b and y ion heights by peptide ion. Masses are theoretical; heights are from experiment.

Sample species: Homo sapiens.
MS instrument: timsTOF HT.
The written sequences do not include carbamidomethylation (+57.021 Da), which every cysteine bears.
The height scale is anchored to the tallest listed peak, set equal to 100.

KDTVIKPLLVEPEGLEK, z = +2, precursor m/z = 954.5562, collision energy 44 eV
peak_mz:244.129 h:42 label:b2
peak_mz:276.155 h:59 label:y2
peak_mz:345.177 h:41 label:b3
peak_mz:389.239 h:50 label:y3
peak_mz:444.245 h:51 label:b4
peak_mz:557.329 h:57 label:b5
peak_mz:672.356 h:40 label:y6
peak_mz:685.424 h:100 label:b6
peak_mz:782.477 h:35 label:b7
peak_mz:801.399 h:66 label:y7
peak_mz:1107.714 h:58 label:b10
peak_mz:1223.688 h:69 label:y11

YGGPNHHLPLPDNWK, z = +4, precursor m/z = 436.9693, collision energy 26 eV
peak_mz:330.161 h:100 label:y5^2+
peak_mz:438.709 h:91 label:b8^2+
peak_mz:562.262 h:55 label:y4
peak_mz:626.268 h:72 label:b6
peak_mz:659.315 h:95 label:y5
peak_mz:763.327 h:45 label:b7
peak_mz:869.452 h:59 label:y7

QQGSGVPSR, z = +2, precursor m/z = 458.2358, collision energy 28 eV
peak_mz:359.204 h:45 label:y3
peak_mz:458.199 h:77 label:b5
peak_mz:515.294 h:100 label:y5
peak_mz:602.326 h:92 label:y6
peak_mz:659.347 h:75 label:y7
peak_mz:787.406 h:82 label:y8

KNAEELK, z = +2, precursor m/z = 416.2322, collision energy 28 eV
peak_mz:243.145 h:64 label:b2
peak_mz:260.197 h:48 label:y2
peak_mz:389.239 h:48 label:y3
peak_mz:443.225 h:43 label:b4
peak_mz:518.282 h:72 label:y4
peak_mz:572.267 h:40 label:b5
peak_mz:589.319 h:100 label:y5
peak_mz:685.352 h:59 label:b6
peak_mz:703.362 h:85 label:y6

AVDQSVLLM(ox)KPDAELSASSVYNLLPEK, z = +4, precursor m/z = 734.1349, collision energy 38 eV
peak_mz:276.155 h:13 label:y2
peak_mz:286.140 h:16 label:b3
peak_mz:357.213 h:8 label:y6^2+
peak_mz:373.208 h:100 label:y3
peak_mz:414.198 h:7 label:b4
peak_mz:438.745 h:9 label:y7^2+
peak_mz:486.292 h:14 label:y4
peak_mz:488.279 h:13 label:y8^2+
peak_mz:501.230 h:8 label:b5
peak_mz:599.376 h:14 label:y5
peak_mz:600.299 h:11 label:b6
peak_mz:654.346 h:14 label:y12^2+
peak_mz:657.342 h:6 label:b12^2+
peak_mz:692.861 h:20 label:b13^2+
peak_mz:713.383 h:22 label:b7
peak_mz:713.419 h:13 label:y6
peak_mz:757.382 h:13 label:b14^2+
peak_mz:775.409 h:5 label:y14^2+
peak_mz:813.924 h:11 label:b15^2+
peak_mz:826.467 h:9 label:b8
peak_mz:857.440 h:7 label:b16^2+
peak_mz:868.441 h:11 label:y16^2+
peak_mz:876.483 h:5 label:y7
peak_mz:892.959 h:8 label:b17^2+
peak_mz:936.475 h:7 label:b18^2+
peak_mz:973.502 h:5 label:b9
peak_mz:975.551 h:10 label:y8
peak_mz:981.015 h:14 label:y18^2+
peak_mz:1054.533 h:6 label:y19^2+
peak_mz:1062.583 h:7 label:y9
peak_mz:1111.057 h:5 label:b21^2+
peak_mz:1149.615 h:10 label:y10
peak_mz:1167.617 h:5 label:y21^2+
peak_mz:1224.620 h:11 label:b23^2+
peak_mz:1260.667 h:5 label:y23^2+
peak_mz:1307.684 h:6 label:y12
peak_mz:1384.714 h:5 label:b13
peak_mz:1431.744 h:5 label:y26^2+

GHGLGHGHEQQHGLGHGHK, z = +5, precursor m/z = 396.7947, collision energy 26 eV
peak_mz:280.140 h:100 label:b6^2+
peak_mz:284.172 h:51 label:y2
peak_mz:341.193 h:39 label:y3
peak_mz:422.215 h:36 label:b5
peak_mz:505.731 h:46 label:b10^2+
peak_mz:535.274 h:46 label:y5
peak_mz:559.274 h:41 label:b6
peak_mz:614.302 h:35 label:y11^2+
peak_mz:648.358 h:30 label:y6
peak_mz:705.379 h:42 label:y7

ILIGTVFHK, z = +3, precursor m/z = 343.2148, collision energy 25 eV
peak_mz:284.172 h:83 label:y2
peak_mz:431.240 h:100 label:y3
peak_mz:530.309 h:82 label:y4
peak_mz:631.356 h:62 label:y5
peak_mz:688.378 h:53 label:y6

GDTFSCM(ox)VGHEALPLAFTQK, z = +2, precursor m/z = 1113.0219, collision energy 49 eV
peak_mz:275.171 h:33 label:y2
peak_mz:376.219 h:29 label:y3
peak_mz:421.172 h:15 label:b4
peak_mz:508.204 h:18 label:b5
peak_mz:523.287 h:60 label:y4
peak_mz:594.325 h:57 label:y5
peak_mz:668.234 h:8 label:b6
peak_mz:707.409 h:18 label:y6
peak_mz:804.461 h:100 label:y7
peak_mz:815.270 h:14 label:b7
peak_mz:914.338 h:24 label:b8
peak_mz:917.545 h:23 label:y8
peak_mz:971.360 h:12 label:b9
peak_mz:988.583 h:23 label:y9
peak_mz:1108.419 h:17 label:b10
peak_mz:1117.625 h:26 label:y10
peak_mz:1237.461 h:15 label:b11
peak_mz:1254.684 h:14 label:y11
peak_mz:1308.498 h:9 label:b12
peak_mz:1311.706 h:23 label:y12
peak_mz:1410.774 h:9 label:y13
peak_mz:1421.582 h:29 label:b13
peak_mz:1518.635 h:8 label:b14
peak_mz:1557.809 h:21 label:y14
peak_mz:1631.719 h:9 label:b15

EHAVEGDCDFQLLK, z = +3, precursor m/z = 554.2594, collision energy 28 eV
peak_mz:260.197 h:25 label:y2
peak_mz:267.109 h:36 label:b2
peak_mz:312.143 h:20 label:b6^2+
peak_mz:324.708 h:19 label:y5^2+
peak_mz:338.146 h:49 label:b3
peak_mz:369.656 h:13 label:b7^2+
peak_mz:373.281 h:15 label:y3
peak_mz:437.214 h:42 label:b4
peak_mz:449.672 h:15 label:b8^2+
peak_mz:462.236 h:31 label:y7^2+
peak_mz:501.340 h:67 label:y4
peak_mz:507.185 h:13 label:b9^2+
peak_mz:519.750 h:10 label:y8^2+
peak_mz:548.261 h:17 label:y9^2+
peak_mz:566.257 h:42 label:b5
peak_mz:580.719 h:20 label:b10^2+
peak_mz:623.278 h:43 label:b6
peak_mz:644.749 h:36 label:b11^2+
peak_mz:648.408 h:87 label:y5
peak_mz:701.291 h:12 label:b12^2+
peak_mz:738.305 h:61 label:b7
peak_mz:763.435 h:100 label:y6
peak_mz:898.336 h:22 label:b8
peak_mz:923.466 h:29 label:y7
peak_mz:1013.363 h:6 label:b9
peak_mz:1038.492 h:14 label:y8
peak_mz:1095.514 h:10 label:y9
peak_mz:1160.431 h:11 label:b10
peak_mz:1288.490 h:21 label:b11
peak_mz:1401.574 h:11 label:b12

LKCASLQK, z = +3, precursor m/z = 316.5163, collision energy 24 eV
peak_mz:275.171 h:100 label:y2
peak_mz:388.255 h:32 label:y3
peak_mz:402.217 h:51 label:b3
peak_mz:475.287 h:38 label:y4
peak_mz:546.325 h:29 label:y5
peak_mz:706.355 h:34 label:y6

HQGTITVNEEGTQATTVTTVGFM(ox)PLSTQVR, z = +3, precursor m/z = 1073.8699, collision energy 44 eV
peak_mz:402.246 h:46 label:y3
peak_mz:474.253 h:62 label:y8^2+
peak_mz:503.294 h:31 label:y4
peak_mz:537.278 h:57 label:b5
peak_mz:590.326 h:42 label:y5
peak_mz:625.832 h:73 label:y11^2+
peak_mz:676.356 h:71 label:y12^2+
peak_mz:703.410 h:47 label:y6
peak_mz:737.394 h:91 label:b7
peak_mz:784.371 h:60 label:b15^2+
peak_mz:800.462 h:73 label:y7
peak_mz:851.437 h:44 label:b8
peak_mz:884.429 h:61 label:b17^2+
peak_mz:947.498 h:46 label:y8
peak_mz:977.009 h:49 label:y18^2+
peak_mz:985.477 h:84 label:b19^2+
peak_mz:1027.533 h:43 label:y19^2+
peak_mz:1035.011 h:68 label:b20^2+
peak_mz:1063.522 h:91 label:b21^2+
peak_mz:1094.566 h:33 label:y9
peak_mz:1137.056 h:51 label:b22^2+
peak_mz:1151.588 h:100 label:y10
peak_mz:1210.574 h:83 label:b23^2+
peak_mz:1250.656 h:83 label:y11
peak_mz:1315.642 h:88 label:b25^2+
peak_mz:1452.752 h:37 label:y13
peak_mz:1466.687 h:56 label:b14
peak_mz:1652.868 h:38 label:y15

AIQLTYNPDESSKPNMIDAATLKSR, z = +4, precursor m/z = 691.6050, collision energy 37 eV
peak_mz:262.151 h:32 label:y2
peak_mz:390.246 h:26 label:y3
peak_mz:503.330 h:48 label:y4
peak_mz:604.378 h:29 label:y5
peak_mz:658.853 h:75 label:y12^2+
peak_mz:722.901 h:65 label:y13^2+
peak_mz:746.452 h:58 label:y7
peak_mz:809.933 h:56 label:y15^2+
peak_mz:861.479 h:62 label:y8
peak_mz:874.454 h:72 label:y16^2+
peak_mz:895.425 h:23 label:b16^2+
peak_mz:974.563 h:38 label:y9
peak_mz:980.494 h:100 label:y18^2+
peak_mz:1037.515 h:34 label:y19^2+
peak_mz:1105.603 h:26 label:y10
peak_mz:1119.047 h:59 label:y20^2+
peak_mz:1219.646 h:29 label:y11

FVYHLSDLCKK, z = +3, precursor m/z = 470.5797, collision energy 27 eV
peak_mz:435.238 h:56 label:y3
peak_mz:500.766 h:93 label:y8^2+
peak_mz:548.323 h:60 label:y4
peak_mz:582.298 h:100 label:y9^2+
peak_mz:631.832 h:63 label:y10^2+
peak_mz:660.350 h:51 label:b5
peak_mz:663.349 h:78 label:y5
peak_mz:750.381 h:88 label:y6
peak_mz:862.409 h:27 label:b7
peak_mz:863.466 h:71 label:y7
peak_mz:1000.524 h:60 label:y8